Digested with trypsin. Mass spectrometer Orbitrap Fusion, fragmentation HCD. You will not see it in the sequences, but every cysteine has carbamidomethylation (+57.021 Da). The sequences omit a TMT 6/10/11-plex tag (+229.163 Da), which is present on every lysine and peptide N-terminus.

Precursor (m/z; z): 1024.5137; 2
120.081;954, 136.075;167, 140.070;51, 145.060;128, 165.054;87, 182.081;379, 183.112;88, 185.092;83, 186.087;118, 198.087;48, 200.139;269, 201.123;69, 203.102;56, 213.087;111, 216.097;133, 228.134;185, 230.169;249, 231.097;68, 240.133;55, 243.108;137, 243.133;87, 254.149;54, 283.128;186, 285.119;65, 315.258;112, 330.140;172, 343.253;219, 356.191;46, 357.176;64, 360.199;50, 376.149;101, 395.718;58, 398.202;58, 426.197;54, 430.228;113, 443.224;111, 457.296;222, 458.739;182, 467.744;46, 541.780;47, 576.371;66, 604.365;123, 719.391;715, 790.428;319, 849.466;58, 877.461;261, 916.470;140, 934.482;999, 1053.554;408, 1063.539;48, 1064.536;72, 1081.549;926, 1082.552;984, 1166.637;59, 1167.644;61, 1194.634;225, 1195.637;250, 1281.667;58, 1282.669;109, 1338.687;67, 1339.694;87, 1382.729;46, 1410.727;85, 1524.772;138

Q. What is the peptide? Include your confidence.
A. INFDASGFISGANIETY, probability 99%

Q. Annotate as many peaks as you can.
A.
120.081: imm(F)
136.075: imm(Y)
145.060: SG internal
182.081: y1
183.112: IS-18 internal
186.087: AN internal
198.087: ASG-18 internal
200.139: NI-28 internal
201.123: IS internal
203.102: ET-28 internal
213.087: ET-18 internal
216.097: ASG internal
228.134: NI internal
230.169: intact tag
231.097: ET internal
243.108: GAN internal
243.133: IE internal
283.128: y2
315.258: a1
330.140: SGAN internal
343.253: b1
356.191: GANI internal
357.176: NIE internal
457.296: b2
576.371: a3
604.365: b3
719.391: b4
790.428: b5
849.466: a6
877.461: b6
916.470: b7-18
934.482: b7
1053.554: a8
1063.539: b8-18
1081.549: b8
1082.552: b8 isotope
1166.637: a9
1167.644: a9 isotope
1194.634: b9
1195.637: b9 isotope
1281.667: b10
1338.687: b11
1339.694: b11 isotope

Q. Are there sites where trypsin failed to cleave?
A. The peptide contains none.

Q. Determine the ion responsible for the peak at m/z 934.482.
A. m/z: 934.482 | Ion: b7 | Description: the first 7 residues (INFDASG), charge 1+

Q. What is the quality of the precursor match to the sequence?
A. Theory gives m/z 1024.5123; the error is then +1.3 ppm.